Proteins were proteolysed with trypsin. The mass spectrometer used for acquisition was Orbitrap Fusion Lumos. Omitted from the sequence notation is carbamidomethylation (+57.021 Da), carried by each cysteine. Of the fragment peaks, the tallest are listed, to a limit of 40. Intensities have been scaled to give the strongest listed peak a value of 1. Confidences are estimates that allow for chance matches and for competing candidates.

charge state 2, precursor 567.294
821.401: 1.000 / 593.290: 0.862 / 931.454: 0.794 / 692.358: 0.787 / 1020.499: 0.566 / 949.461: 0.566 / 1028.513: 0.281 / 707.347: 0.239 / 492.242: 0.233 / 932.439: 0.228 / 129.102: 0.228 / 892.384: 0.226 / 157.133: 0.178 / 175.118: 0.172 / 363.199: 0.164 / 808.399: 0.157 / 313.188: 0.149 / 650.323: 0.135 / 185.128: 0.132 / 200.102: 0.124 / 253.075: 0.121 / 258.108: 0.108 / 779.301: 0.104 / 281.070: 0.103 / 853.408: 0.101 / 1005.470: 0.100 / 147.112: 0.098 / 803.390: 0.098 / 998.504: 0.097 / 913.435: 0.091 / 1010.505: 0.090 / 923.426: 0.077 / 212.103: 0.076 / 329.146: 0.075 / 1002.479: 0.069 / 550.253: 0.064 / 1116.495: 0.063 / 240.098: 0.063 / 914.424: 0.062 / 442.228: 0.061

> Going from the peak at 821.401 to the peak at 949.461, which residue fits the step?
Difference 128.060, in line with glutamine (Q) (residue mass 128.059).

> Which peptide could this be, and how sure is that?
1. IAQEVTETSR, near certain

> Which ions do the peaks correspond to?
- a2, 157.133
- y1, 175.118
- b2, 185.128
- internal AQ, 200.102
- internal QE-H2O, 240.098
- internal QE, 258.108
- b3, 313.188
- internal AQE, 329.146
- y3, 363.199
- b4, 442.228
- y4, 492.242
- y5, 593.290
- y6, 692.358
- y7-H2O, 803.390
- y7, 821.401
- y8-H2O, 931.454
- y8-NH3, 932.439
- y8, 949.461
- y9-H2O, 1002.479
- y9, 1020.499

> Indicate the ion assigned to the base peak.
The peak at m/z 821.401 is y7: the last 7 residues (EVTETSR), charge 1+.

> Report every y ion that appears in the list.
y1, y3, y4, y5, y6, y7, y8 and y9.

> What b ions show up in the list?
b2, b3 and b4.